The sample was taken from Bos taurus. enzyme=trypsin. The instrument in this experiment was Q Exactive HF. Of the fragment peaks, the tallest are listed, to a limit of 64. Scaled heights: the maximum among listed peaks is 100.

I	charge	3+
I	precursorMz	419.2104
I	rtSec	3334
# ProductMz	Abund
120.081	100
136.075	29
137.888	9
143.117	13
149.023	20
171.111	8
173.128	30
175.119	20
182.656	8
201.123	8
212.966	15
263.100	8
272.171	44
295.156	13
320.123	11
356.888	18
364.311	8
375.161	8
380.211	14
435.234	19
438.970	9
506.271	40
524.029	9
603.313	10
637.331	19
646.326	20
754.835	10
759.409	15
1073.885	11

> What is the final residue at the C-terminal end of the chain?
It is arginine (R).

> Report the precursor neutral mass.
Multiplying (m/z − 1.00728) by 3 gives a neutral mass of 1254.609 Da.

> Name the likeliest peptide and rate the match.
FDGILGM[Oxidation]AYPR
Chance of being right: 0.99

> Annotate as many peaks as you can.
- 175.119: y1
- 272.171: y2
- 435.234: y3
- 506.271: y4
- 263.100: b2
- 320.123: b3
- 603.313: b6
- 646.326: y6-64
- 759.409: y7-64
- 143.117: internal GI-28
- 171.111: internal GI
- 120.081: imm(F)
- 136.075: imm(Y)

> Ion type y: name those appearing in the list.
y1, y2, y3 and y4.

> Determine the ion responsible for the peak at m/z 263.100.
The signal at m/z 263.100 corresponds to b2, namely the first 2 residues (FD), charge 1+.

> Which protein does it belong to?
Cathepsin D (CTSD, P80209), residues 173 to 183.